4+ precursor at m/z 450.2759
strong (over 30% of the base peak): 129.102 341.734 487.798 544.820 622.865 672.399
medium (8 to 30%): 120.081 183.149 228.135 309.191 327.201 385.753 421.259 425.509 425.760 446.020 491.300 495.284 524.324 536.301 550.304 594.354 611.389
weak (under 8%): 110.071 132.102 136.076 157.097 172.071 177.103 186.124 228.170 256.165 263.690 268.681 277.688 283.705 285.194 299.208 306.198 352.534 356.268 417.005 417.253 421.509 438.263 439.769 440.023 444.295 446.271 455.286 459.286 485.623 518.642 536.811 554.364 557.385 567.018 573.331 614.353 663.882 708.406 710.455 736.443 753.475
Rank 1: [Acetyl]-GKVKVGVNGFGRIGRLV
Posterior probability: 99%
Modifications: acetylation on the N-terminus
Error: +0.4 ppm
Cleavages seen: 11 of 16
Organism: Homo sapiens
Order not shown by the fragments: G11-I13, G14-V17
Explained peaks: {"129.102": "internal VG-CO", "544.820": "y10²⁺", "622.865": "y12²⁺", "672.399": "y13²⁺", "487.798": "y9²⁺", "491.300": "y14³⁺", "327.201": "b3", "120.081": "imm. F", "594.354": "y11²⁺", "385.753": "y7²⁺", "446.020": "p-NH3⁴⁺", "524.324": "y15³⁺", "228.135": "b2", "536.301": "y10-NH3²⁺", "611.389": "b6", "309.191": "b3-H2O", "228.170": "internal KV", "277.688": "b5²⁺", "753.475": "y7-NH3", "614.353": "y12-NH3²⁺", "446.271": "p-NH3⁴⁺ iso1", "736.443": "y14²⁺", "268.681": "b5-H2O²⁺", "459.286": "y8²⁺", "444.295": "y4", "567.018": "y16³⁺", "554.364": "b5", "157.097": "internal VG", "256.165": "internal VGV", "663.882": "y13-NH3²⁺", "172.071": "internal NG", "299.208": "a3", "710.455": "b7", "356.268": "internal KVK", "306.198": "b6²⁺", "285.194": "internal KVG"}

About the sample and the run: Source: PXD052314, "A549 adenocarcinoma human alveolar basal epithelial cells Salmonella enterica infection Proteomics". The study's record names Escherichia coli and Homo sapiens. Sample preparation did not include digestion with a protease. These are HCD spectra acquired on Orbitrap Exploris 480.